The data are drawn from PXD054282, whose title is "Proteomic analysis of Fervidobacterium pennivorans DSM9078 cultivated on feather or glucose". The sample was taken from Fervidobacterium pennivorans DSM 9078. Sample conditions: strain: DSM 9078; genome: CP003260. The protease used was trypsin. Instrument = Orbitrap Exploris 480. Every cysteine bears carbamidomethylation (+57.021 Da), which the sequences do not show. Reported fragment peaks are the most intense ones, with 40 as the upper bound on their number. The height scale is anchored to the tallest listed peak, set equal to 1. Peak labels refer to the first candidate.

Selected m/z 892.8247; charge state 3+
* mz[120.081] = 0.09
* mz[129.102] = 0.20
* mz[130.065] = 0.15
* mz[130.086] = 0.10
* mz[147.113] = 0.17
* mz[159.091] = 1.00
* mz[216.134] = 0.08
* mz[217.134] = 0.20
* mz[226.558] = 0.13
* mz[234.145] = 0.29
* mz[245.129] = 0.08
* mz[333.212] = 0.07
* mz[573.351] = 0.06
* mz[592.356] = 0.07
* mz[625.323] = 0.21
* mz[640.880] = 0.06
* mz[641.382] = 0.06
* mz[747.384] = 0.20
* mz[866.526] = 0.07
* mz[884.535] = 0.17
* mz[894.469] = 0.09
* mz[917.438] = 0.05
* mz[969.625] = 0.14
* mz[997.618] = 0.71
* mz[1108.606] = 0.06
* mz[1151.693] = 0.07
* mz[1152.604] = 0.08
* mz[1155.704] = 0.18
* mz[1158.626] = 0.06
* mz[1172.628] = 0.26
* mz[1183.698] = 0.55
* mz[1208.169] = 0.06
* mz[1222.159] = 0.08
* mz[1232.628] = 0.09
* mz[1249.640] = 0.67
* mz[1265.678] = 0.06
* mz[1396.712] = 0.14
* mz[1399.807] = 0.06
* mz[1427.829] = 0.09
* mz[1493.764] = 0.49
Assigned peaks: 147.113 [y1 +K] | 234.145 [y2 +S] | 333.212 [y3 +V] | 1249.640 [y10] | 625.323 [y10²⁺] | 1396.712 [y11 +F] | 1493.764 [y12 +P] | 747.384 [y12²⁺] | 573.351 [b5] | 884.535 [b8 +PIT] | 997.618 [b9 +L] | 1183.698 [b10 +W] | 592.356 [b10²⁺] | 640.880 [b11²⁺ +P] | 1427.829 [b12 +F] | 1172.628 [b19²⁺] | 1222.159 [b20²⁺ +V] | 1265.678 [b21²⁺ +S] | 130.086 [y1-NH3] | 216.134 [y2-H2O] | 866.526 [b8-H2O] | 129.102 [a2] | 969.625 [a9] | 1155.704 [a10] | 217.134 [internal PF-CO] | 245.129 [internal PF] | 120.081 [Imm-F] | 159.091 [Imm-W] | 641.382 [b11²⁺+i]
Suggested sequence: VGLFRPITLWPFPYERLEEVSK, 90%
Formula: C129H194N30O32
Calculated mass: 2675.4475 Da
Precursor error: +1.8 ppm
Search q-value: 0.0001
Protein match: 2-oxoacid:ferredoxin oxidoreductase, alpha subunit (Ferpe_0349, H9UAE7)
Residues: 277-298
Precursor neutral mass: 2675.452 Da